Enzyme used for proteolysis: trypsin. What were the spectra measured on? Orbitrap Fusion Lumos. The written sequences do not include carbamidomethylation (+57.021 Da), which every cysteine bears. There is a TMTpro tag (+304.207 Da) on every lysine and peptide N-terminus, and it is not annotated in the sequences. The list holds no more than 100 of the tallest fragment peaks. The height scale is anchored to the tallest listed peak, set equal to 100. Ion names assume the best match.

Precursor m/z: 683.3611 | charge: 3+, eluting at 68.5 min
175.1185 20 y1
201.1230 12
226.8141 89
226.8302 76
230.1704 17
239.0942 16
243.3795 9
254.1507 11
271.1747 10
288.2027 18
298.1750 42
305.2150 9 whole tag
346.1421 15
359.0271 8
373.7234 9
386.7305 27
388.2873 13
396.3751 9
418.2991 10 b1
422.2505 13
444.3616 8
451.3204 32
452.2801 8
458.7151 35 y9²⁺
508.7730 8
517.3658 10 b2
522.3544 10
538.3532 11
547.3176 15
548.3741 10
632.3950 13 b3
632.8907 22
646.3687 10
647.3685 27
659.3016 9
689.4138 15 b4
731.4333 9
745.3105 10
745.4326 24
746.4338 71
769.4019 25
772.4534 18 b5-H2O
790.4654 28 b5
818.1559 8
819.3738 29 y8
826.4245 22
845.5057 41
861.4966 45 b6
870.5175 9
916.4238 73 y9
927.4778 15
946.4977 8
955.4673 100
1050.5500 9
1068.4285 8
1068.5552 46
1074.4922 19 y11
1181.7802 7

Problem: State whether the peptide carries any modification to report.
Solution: None.

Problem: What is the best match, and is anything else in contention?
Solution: LVDGTAISAPGGGSAEWR (almost certain)

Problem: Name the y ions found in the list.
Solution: y1, y8, y9 and y11.

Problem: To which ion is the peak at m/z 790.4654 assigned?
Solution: For m/z 790.4654, the assignment is b5: the first 5 residues (LVDGT), charge 1+.